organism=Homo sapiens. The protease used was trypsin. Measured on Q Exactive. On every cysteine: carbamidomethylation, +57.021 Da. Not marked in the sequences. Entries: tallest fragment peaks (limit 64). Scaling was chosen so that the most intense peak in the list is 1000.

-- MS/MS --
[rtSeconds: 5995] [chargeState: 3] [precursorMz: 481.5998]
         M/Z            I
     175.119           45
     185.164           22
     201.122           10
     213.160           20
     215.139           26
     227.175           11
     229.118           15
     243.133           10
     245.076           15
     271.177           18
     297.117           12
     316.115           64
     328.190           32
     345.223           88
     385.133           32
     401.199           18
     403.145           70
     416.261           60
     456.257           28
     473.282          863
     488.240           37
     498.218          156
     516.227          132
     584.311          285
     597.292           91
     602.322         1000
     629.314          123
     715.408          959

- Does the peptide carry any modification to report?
  None.

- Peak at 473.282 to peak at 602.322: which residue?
  Delta = 129.040; match: glutamate (E) (residue mass 129.043).

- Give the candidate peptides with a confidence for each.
  LSAEDLVLEGAGLR
Assignment confidence: high
Runners-up: none in contention

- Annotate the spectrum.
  [(602.322, "y6"), (715.408, "y7"), (473.282, "y5"), (584.311, "y6-H2O"), (498.218, "b5-H2O"), (516.227, "b5"), (629.314, "b6"), (345.223, "y3"), (403.145, "internal SAED"), (316.115, "internal AED"), (416.261, "y4"), (175.119, "y1"), (456.257, "y5-NH3"), (215.139, "internal LE-CO"), (185.164, "internal LV-CO"), (213.160, "internal LV"), (401.199, "b4"), (271.177, "y2-NH3"), (229.118, "internal DL"), (245.076, "internal ED"), (243.133, "internal LE"), (201.122, "b2")]

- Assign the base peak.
  The ion at m/z 602.322 is y6, corresponding to the last 6 residues (EGAGLR), charge 1+.